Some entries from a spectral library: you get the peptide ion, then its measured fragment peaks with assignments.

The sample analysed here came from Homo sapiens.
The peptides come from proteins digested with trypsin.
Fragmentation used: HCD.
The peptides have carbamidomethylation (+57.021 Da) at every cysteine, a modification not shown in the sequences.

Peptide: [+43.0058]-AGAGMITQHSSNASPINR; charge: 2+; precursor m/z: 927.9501
172.072[19] = b(2)
175.119[25] = y(1)
186.087[8] = internal NA
243.109[17] = b(3)
276.134[9]
300.109[8]
300.130[100] = b(4)
341.219[14]
388.165[10]
390.176[9]
391.161[19]
414.144[8]
431.171[31] = b(5)
499.300[37] = y(4)
541.769[18] = y(10) 2+
552.195[12]
586.331[23] = y(5)
656.323[16] = y(12) 2+
657.364[15] = y(6)
667.223[18]
700.364[10]
712.866[12] = y(13) 2+
771.413[11] = y(7)
798.383[9] = y(15)-NH3 2+
806.898[10] = y(15) 2+
858.444[27] = y(8)
870.926[16] = y(17) 2+
906.443[30]
909.514[10]
910.425[11] = b(9)
910.502[10]
919.435[10] = precursor-NH3 2+
945.474[76] = y(9)
1065.511[8] = y(10)-NH3
1082.534[83] = y(10)
1193.566[9] = y(11)-NH3
1210.590[30] = y(11)
1311.641[85] = y(12)
1424.726[30] = y(13)
1612.785[11] = y(15)
Probability: 99%

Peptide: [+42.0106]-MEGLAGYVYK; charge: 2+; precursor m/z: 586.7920
110.072[6]
120.082[12]
129.103[12] = y(1)-H2O
136.077[35] = immonium Y
146.064[27] = a(1)
147.114[13] = y(1)
159.092[7]
167.968[4]
169.062[4] = internal EG-H2O
172.431[4]
174.060[47] = b(1)
175.120[7]
187.072[24] = internal EG
218.268[5]
254.151[8]
255.020[6]
282.149[7]
284.012[27]
292.131[8] = internal AGY
295.014[9]
303.103[53] = b(2)
305.994[27]
310.178[60] = y(2)
320.165[6] = internal GYV
360.125[100] = b(3)
391.199[9] = internal AGYV
404.794[13]
409.246[13] = y(3)
473.213[11] = b(4)
511.873[7]
561.303[7]
626.919[6]
629.335[81] = y(5)
700.369[94] = y(6)
743.436[12]
813.458[22] = y(7)
827.451[9]
870.477[69] = y(8)
999.522[23] = y(9)
1092.949[8]
Probability: 99%

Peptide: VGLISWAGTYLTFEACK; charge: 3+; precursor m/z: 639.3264
109.029[9]
110.071[8]
111.044[12]
113.060[9]
120.081[34] = immonium F
125.060[19]
129.102[28] = a(2)
130.086[8] = y(1)-NH3
136.076[91] = immonium Y
141.055[42]
143.070[10]
143.118[63] = internal GL-CO
147.112[22] = y(1)
155.070[100]
157.097[11] = b(2)
159.065[13]
159.091[11] = immonium W
169.133[21]
171.112[33] = internal GL
173.081[11]
185.164[9]
197.128[11]
199.180[8]
221.128[20]
246.123[11] = internal SW-CO
260.196[9]
270.180[37] = b(3)
274.118[7] = internal SW
307.145[39] = y(2)
355.269[7]
378.180[30] = y(3)
489.210[10] = y(4)-H2O
507.223[25] = y(4)
617.834[8]
653.341[7]
654.289[44] = y(5)
755.335[72] = y(6)
755.466[18]
868.424[34] = y(7)
1554.024[7]
Probability: 99%